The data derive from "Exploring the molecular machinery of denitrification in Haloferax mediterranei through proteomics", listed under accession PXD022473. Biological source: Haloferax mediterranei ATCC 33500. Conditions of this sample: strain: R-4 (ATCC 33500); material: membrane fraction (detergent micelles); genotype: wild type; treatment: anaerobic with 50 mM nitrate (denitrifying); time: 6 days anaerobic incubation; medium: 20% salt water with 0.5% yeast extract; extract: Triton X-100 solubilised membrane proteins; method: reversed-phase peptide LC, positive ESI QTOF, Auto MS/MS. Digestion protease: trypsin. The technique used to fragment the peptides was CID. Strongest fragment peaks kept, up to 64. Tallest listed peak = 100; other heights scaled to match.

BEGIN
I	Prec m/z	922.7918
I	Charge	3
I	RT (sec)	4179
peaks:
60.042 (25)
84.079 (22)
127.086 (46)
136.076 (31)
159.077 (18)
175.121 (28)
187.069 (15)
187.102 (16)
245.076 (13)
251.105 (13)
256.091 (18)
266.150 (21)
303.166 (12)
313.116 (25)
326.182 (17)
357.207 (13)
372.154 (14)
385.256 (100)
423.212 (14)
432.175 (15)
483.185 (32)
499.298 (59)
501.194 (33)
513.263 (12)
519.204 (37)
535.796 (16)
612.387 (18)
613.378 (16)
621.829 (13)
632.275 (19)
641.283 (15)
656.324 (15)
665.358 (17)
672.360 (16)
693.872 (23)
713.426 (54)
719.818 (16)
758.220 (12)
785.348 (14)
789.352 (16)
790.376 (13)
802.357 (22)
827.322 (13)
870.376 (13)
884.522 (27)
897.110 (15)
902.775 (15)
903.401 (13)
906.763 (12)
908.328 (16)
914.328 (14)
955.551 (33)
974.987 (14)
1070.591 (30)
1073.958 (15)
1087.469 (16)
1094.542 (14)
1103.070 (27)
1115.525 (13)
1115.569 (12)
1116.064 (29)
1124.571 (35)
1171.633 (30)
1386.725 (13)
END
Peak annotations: 175.12 -> y1 +R; 385.26 -> y3 +PI; 499.30 -> y4 +N; 612.39 -> y5 +L; 713.43 -> y6 +T; 884.52 -> y7 +K(+43.01); 955.55 -> y8 +A; 1070.59 -> y9 +D; 535.80 -> y9^2+; 1171.63 -> y10 +T; 665.36 -> y12^2+ +SA; 1386.73 -> y13 +G; 693.87 -> y13^2+; 1124.57 -> y22^2+; 187.07 -> b2 +GE; 519.20 -> b6; 802.36 -> b9 +PSV; 903.40 -> b10 +T; 1115.57 -> y22-18^2+; 1116.06 -> y22-17^2+; 256.09 -> b3-18; 313.12 -> b4-18; 501.19 -> b6-18; 159.08 -> a2; 513.26 -> int(PSVTGA); 136.08 -> immonium Y
Putative IDs:
#1 GESGSTPSVTGAYSVGSATDAK(+43.01)TLNPIR, fairly high
Mods: carbamylation on K22
Calculated mass: 2765.3468 Da
Matched intensity: 54%
Backbone bonds with an ion: 15 of 27
Measured neutral mass: 2765.354 Da
Stretches of unproven order: G1-E2, S3-T6, P7-V9, G11-V15, S17-A18, P26-I27